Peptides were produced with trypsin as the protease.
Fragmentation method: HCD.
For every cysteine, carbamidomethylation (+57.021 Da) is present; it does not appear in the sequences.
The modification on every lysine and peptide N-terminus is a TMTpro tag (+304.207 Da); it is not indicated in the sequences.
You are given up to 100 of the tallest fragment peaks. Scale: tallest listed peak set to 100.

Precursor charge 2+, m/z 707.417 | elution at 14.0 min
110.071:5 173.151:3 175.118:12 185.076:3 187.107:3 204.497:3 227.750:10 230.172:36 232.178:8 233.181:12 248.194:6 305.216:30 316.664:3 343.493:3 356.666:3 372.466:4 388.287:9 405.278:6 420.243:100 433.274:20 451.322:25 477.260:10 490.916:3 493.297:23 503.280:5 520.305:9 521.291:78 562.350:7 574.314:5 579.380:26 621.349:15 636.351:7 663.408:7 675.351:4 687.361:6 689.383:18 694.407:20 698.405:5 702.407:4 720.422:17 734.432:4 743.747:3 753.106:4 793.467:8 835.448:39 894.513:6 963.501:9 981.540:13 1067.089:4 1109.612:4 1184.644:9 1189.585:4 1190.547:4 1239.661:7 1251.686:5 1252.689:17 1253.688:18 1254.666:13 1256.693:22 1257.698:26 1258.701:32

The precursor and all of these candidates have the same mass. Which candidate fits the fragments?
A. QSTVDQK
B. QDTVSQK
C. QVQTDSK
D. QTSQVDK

Choose A, QSTVDQK.

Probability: 99%
Labelled peaks: 305.216: whole tag; 405.278: a1; 433.274: b1; 451.322: y1; 503.280: b2-NH3; 520.305: b2; 562.350: y2-NH3; 579.380: y2; 621.349: b3; 694.407: y3; 698.405: p-H2O++; 702.407: b4-H2O; 720.422: b4; 793.467: y4; 835.448: b5; 894.513: y5; 963.501: b6; 981.540: y6